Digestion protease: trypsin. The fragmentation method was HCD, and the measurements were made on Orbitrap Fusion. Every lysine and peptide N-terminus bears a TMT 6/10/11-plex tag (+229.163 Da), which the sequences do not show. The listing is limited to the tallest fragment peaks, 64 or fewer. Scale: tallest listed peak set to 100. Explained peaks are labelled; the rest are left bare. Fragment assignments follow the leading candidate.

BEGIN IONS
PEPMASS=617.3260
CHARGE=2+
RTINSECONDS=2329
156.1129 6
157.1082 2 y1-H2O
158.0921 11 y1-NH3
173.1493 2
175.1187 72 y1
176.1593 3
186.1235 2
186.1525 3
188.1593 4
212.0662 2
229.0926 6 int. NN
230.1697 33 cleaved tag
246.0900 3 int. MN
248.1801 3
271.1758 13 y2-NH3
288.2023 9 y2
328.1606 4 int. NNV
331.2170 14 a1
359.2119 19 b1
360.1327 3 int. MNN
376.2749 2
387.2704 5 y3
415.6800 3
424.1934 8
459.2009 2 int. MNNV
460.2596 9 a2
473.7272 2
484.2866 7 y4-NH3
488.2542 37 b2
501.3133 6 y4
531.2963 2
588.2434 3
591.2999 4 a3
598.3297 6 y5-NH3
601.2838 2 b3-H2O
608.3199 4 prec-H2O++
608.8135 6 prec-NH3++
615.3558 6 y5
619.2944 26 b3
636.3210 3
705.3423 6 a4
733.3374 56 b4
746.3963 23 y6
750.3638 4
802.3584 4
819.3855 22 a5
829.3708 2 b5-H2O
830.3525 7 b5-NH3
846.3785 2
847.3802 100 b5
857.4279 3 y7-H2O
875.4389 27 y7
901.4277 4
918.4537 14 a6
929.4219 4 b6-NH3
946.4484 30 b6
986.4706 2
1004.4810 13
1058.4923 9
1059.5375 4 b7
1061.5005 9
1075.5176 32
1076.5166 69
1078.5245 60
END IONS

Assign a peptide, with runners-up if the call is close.
EEMNNVLR
Assignment confidence: 0.99
Next best: n/a

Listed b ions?
b1, b2, b3, b4, b5, b6 and b7.

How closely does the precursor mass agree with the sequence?
A theoretical m/z of 617.3266 puts the error at -0.9 ppm.

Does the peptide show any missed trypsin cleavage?
None were missed.